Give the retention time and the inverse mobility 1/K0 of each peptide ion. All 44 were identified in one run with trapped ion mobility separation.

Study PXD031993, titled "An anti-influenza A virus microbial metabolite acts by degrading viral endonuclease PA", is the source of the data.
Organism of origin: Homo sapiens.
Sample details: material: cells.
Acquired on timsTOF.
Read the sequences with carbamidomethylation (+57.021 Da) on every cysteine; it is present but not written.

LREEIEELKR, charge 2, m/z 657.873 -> 1/K0 0.978, RT 16.2 min
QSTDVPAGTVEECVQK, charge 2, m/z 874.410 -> 1/K0 1.083, RT 25.0 min
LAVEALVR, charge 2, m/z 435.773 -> 1/K0 0.790, RT 40.9 min
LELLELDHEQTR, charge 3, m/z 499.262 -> 1/K0 0.820, RT 44.4 min
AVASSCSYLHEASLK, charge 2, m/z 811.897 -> 1/K0 1.109, RT 26.5 min
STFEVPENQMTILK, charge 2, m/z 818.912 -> 1/K0 1.070, RT 57.2 min
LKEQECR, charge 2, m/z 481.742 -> 1/K0 0.821, RT 5.0 min
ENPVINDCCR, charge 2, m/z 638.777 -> 1/K0 0.922, RT 14.5 min
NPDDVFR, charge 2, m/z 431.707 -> 1/K0 0.797, RT 21.0 min
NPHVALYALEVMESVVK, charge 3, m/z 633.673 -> 1/K0 0.900, RT 83.3 min
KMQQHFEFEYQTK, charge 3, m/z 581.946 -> 1/K0 0.845, RT 24.4 min
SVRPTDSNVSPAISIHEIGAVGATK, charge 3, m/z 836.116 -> 1/K0 1.079, RT 41.9 min
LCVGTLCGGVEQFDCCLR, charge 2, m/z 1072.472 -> 1/K0 1.226, RT 63.4 min
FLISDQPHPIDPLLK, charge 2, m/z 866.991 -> 1/K0 1.150, RT 60.1 min
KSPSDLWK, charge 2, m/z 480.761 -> 1/K0 0.827, RT 19.7 min
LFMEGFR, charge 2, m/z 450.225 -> 1/K0 0.772, RT 47.8 min
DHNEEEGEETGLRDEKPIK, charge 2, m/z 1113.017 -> 1/K0 1.209, RT 11.6 min
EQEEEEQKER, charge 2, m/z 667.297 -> 1/K0 0.948, RT 3.7 min
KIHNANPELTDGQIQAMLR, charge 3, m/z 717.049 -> 1/K0 0.918, RT 41.7 min
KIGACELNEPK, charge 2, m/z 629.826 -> 1/K0 0.961, RT 12.4 min
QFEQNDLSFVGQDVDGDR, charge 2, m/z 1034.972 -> 1/K0 1.150, RT 51.5 min
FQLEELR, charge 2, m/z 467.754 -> 1/K0 0.847, RT 41.5 min
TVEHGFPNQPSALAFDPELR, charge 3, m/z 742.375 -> 1/K0 0.933, RT 57.1 min
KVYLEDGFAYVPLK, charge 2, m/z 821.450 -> 1/K0 1.114, RT 58.3 min
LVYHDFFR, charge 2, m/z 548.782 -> 1/K0 0.900, RT 40.9 min
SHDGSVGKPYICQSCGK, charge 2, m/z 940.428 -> 1/K0 1.123, RT 9.7 min
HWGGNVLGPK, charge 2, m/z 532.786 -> 1/K0 0.865, RT 21.1 min
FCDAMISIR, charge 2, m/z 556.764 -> 1/K0 0.890, RT 45.4 min
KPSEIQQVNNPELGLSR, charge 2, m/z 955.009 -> 1/K0 1.140, RT 30.7 min
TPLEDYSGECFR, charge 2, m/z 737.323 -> 1/K0 1.004, RT 37.4 min
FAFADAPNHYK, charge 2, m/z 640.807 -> 1/K0 0.992, RT 29.0 min
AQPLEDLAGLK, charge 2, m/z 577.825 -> 1/K0 0.906, RT 49.1 min
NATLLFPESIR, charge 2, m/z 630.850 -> 1/K0 0.927, RT 58.9 min
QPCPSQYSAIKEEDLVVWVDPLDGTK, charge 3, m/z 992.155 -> 1/K0 1.057, RT 76.1 min
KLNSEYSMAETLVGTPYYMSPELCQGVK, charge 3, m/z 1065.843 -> 1/K0 1.064, RT 70.2 min
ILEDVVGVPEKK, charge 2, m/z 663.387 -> 1/K0 0.996, RT 33.5 min
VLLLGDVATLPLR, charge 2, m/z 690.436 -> 1/K0 1.027, RT 80.4 min
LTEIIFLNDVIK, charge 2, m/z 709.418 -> 1/K0 0.999, RT 80.4 min
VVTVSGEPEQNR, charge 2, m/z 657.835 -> 1/K0 0.960, RT 12.9 min
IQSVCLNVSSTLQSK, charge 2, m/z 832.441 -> 1/K0 1.108, RT 44.4 min
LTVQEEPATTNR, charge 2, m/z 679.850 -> 1/K0 0.962, RT 15.9 min
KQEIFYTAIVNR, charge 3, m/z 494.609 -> 1/K0 0.805, RT 40.8 min
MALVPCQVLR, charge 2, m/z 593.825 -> 1/K0 0.914, RT 52.8 min
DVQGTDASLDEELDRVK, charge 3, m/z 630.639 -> 1/K0 0.894, RT 42.2 min